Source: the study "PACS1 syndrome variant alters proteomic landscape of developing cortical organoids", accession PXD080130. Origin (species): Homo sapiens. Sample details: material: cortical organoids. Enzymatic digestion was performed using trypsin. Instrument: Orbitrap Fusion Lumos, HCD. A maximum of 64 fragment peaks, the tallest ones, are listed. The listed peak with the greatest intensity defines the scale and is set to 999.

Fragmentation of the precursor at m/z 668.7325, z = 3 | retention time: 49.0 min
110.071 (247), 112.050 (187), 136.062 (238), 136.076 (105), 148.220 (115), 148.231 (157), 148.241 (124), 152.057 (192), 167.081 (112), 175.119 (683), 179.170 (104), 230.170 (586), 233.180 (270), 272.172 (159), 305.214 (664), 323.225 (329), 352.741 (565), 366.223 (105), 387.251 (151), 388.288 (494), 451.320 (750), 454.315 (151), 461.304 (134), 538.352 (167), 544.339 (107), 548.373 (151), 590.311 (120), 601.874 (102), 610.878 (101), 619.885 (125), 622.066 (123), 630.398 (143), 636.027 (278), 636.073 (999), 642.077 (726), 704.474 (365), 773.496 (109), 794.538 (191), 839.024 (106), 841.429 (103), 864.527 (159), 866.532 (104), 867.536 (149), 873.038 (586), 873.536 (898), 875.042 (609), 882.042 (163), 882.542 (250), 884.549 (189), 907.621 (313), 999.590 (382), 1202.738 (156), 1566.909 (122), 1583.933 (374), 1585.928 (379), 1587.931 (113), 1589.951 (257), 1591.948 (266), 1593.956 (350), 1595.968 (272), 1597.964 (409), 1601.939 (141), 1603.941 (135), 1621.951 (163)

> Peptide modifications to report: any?
Yes; a TMTpro tag on the N-terminus, a TMTpro tag on K2, phosphorylation on S6 and a TMTpro tag on K8.

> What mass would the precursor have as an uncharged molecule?
The neutral mass is 2003.176 Da, from (m/z − 1.00728) × 3.

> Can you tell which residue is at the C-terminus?
That is arginine (R).

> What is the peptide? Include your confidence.
[+304.2071]-GK[+304.2071]LPES[+79.9663]PK[+304.2071]R - very strong, 98%

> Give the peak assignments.
175.119 [y1] | 305.214 [cleaved tag] | 352.741 [y3 2+] | 387.251 [y4-H3PO4 2+] | 454.315 [b3 2+] | 601.874 [b6-H3PO4 2+] | 636.073 [parent-H3PO4 3+] | 704.474 [y3] | 773.496 [y4-H3PO4] | 794.538 [b2] | 907.621 [b3] | 999.590 [y6-H3PO4] | 1202.738 [b6-H3PO4]

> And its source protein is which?
Nucleolar transcription factor 1 (UBTF, P17480), residues 479 to 487.

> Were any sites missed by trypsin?
After K2 and K8; 2 in total.

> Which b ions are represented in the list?
b2 and b3.